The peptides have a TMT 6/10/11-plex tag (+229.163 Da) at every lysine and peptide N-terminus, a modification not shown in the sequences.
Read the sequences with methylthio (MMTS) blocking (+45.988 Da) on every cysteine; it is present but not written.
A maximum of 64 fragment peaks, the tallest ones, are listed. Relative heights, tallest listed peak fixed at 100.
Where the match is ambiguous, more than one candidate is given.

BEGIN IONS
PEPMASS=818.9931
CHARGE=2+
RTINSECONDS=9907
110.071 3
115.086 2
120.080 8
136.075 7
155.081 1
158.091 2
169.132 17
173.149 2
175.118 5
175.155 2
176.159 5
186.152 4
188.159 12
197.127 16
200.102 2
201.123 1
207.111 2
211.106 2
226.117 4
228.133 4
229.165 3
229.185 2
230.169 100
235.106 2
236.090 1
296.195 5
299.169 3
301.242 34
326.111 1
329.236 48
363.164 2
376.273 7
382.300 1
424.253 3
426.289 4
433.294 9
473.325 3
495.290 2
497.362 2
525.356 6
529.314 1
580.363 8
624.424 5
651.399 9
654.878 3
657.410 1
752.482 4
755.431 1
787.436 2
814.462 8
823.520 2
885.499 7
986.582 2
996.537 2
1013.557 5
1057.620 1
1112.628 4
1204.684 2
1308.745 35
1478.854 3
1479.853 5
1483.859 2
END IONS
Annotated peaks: 230.169 -> tag ion | 329.236 -> b1 | 1308.745 -> y10 | 301.242 -> a1 | 169.132 -> int PV-CO | 197.127 -> int PV | 433.294 -> y2 | 651.399 -> y4 | 120.080 -> imm(F) | 580.363 -> y3 | 814.462 -> y5 | 885.499 -> y6 | 136.075 -> imm(Y) | 376.273 -> y1 | 525.356 -> b3 | 1013.557 -> y7 | 296.195 -> int PVV | 624.424 -> b4 | 228.133 -> int VQ | 752.482 -> b5 | 1112.628 -> y8 | 426.289 -> b2 | 299.169 -> int VQA | 654.878 -> y10 2+ | 424.253 -> int PVVQ | 986.582 -> b7 | 207.111 -> int AY-CO | 495.290 -> int PVVQA | 363.164 -> int QAY | 823.520 -> b6 | 497.362 -> a3 | 200.102 -> int QA | 996.537 -> y7-NH3 | 1204.684 -> b9 | 235.106 -> int AY | 1057.620 -> b8
Leading candidate: VPVVQAYAFGK, probability 0.99
Chemical formula: C73[13C]8H127N15[15N]2O18
Calculated monoisotopic mass: 1635.9754 Da
Precursor error: -2.3 ppm
Explained intensity: 84%
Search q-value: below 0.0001
Precursor neutral mass: 1635.972 Da
Stretches of unproven order: none

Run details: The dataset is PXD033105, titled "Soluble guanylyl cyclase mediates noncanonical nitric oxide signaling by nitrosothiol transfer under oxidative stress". Species in the dataset: Mus musculus and Rattus norvegicus. enzyme=trypsin. MS/MS acquired on Q Exactive HF.